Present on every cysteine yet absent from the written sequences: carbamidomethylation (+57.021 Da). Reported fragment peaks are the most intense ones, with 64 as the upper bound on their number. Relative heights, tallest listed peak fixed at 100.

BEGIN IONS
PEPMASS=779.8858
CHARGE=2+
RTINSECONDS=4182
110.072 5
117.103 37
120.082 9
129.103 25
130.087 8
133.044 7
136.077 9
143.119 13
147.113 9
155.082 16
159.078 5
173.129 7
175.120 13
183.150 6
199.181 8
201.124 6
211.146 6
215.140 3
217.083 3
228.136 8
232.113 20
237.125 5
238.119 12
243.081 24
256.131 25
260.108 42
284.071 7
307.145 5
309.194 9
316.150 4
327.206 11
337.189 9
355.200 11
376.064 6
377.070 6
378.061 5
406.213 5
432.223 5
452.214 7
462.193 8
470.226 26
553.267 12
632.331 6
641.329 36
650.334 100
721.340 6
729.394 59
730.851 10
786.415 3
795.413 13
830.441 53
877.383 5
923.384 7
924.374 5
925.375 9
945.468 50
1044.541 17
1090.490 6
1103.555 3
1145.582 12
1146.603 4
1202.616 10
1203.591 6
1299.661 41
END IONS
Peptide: VCPGTVDTPSLQER
Est. probability: 99%
Mods: only the fixed ones | Formula: C64H107N19O24S | Monoisotopic mass: 1557.7457 Da | Mass error: +7.3 ppm | Backbone bonds with an ion: 9 of 13 | Species: Homo sapiens | Neutral mass: 1557.757 Da | Stretches of unproven order: V1-C2, P9-L11, Q12-E13
Annotation: 650.334: y12++, 729.394: y6, 830.441: y7, 945.468: y8, 260.108: b2, 1299.661: y12, 641.329: y12-H2O++, 470.226: int. PGTVD, 256.131: int. PGT, 232.113: a2, 1044.541: y9, 155.082: int. PG, 175.120: y1, 1145.582: y10, 238.119: int. PGT-H2O, 355.200: int. PGTV, 1202.616: y11, 133.044: C(cam) immonium, 173.129: int. TV-CO, 721.340: y13-H2O++, 201.124: int. TV, 432.223: y3, 159.078: int. GT, 316.150: int. TVD, 217.083: int. DT

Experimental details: Sample from Homo sapiens. Experimental condition: method: Q Exactive, LC-MS/MS. The fragments were produced by HCD.